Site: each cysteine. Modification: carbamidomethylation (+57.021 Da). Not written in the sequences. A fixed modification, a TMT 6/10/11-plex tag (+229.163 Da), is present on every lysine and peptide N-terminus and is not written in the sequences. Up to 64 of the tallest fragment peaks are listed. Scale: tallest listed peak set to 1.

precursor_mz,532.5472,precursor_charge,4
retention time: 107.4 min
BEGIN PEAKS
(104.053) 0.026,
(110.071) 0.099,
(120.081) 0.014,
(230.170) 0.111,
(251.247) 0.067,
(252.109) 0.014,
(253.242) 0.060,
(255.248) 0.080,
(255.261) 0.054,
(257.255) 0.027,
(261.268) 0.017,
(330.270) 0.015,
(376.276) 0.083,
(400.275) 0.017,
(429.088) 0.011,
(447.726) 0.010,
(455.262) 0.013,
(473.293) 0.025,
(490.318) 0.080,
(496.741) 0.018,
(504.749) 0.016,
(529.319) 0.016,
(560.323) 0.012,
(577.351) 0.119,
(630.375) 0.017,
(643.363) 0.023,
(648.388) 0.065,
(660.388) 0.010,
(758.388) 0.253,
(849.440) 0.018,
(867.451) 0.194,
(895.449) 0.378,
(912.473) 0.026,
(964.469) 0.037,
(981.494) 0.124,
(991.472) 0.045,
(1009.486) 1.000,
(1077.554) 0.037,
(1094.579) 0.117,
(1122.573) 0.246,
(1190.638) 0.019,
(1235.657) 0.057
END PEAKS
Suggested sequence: AVENDHNILMIASNK
Certainty: secure
Modified residues: only the fixed ones; Molecular formula: C86[13C]8H157N23[15N]2O28S; Theoretical neutral mass: 2126.1560 Da; Mass error: +1.7 ppm; Share of listed intensity explained: 85%; Cleavages seen: 12 of 14; Measured neutral mass: 2126.160 Da; Stretches of unproven order: A1-V2, M10-I11
Peak annotations: immonium M = 104.05, immonium H = 110.07, tag ion = 230.17, int(HN) = 252.11, y1 = 376.28, b2 = 400.28, y2-NH3 = 473.29, y2 = 490.32, b3 = 529.32, y3-NH3 = 560.32, y3 = 577.35, y4-H2O = 630.38, b4 = 643.36, y4 = 648.39, b5 = 758.39, b14-H2O++ = 867.45, b6 = 895.45, a7 = 981.49, b7-H2O = 991.47, b7 = 1009.49, a8 = 1094.58, b8 = 1122.57, b9 = 1235.66

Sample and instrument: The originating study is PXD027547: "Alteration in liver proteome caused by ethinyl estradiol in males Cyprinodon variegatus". Species of origin: Cyprinodon variegatus. Sample conditions: run type: fraction series; material: liver; sex: male; TMT mix: 5 ethinyl estradiol 100 ng/L pools and 5 solvent control (DMSO) pools; time: 7 days exposure. Digestion of the proteins employed trypsin. Acquired on LTQ Orbitrap Elite.